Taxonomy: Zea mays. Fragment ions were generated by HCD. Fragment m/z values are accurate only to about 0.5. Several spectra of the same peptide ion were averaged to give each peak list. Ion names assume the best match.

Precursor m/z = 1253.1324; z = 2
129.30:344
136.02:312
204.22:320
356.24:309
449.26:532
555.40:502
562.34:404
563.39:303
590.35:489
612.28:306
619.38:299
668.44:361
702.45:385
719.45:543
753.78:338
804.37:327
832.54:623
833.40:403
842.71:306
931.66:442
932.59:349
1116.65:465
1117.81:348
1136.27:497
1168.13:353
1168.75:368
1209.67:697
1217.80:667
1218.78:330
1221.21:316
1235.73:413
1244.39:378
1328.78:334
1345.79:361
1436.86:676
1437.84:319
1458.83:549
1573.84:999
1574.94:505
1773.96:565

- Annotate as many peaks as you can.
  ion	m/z
y5	590.35
y6 +E	719.45
y7 +L	832.54
y8 +V	931.66
y10 +GQ	1116.65
y11 +T	1217.80
y12 +Q	1345.79
y13 +L	1458.83
y14 +D	1573.84
y16 +TV	1773.96
y21^2+	1168.13
b6	619.38
y1-H2O	129.30
precursor-H2O^2+	1244.39
y10 isotope	1117.81
y11 isotope	1218.78

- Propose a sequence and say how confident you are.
    LGPGM(+15.99)M(+15.99)ITVDLQTGQVLENTEVK: 99%

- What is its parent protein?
  Ferredoxin-dependent glutamate synthase, chloroplastic (GLSF, P23225), residues 486 to 508.

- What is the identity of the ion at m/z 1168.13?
  Peak m/z 1168.13 -> y21^2+: the last 21 residues (PGMMITVDLQTGQVLENTEVK), charge 2+.

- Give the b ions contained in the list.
  b6.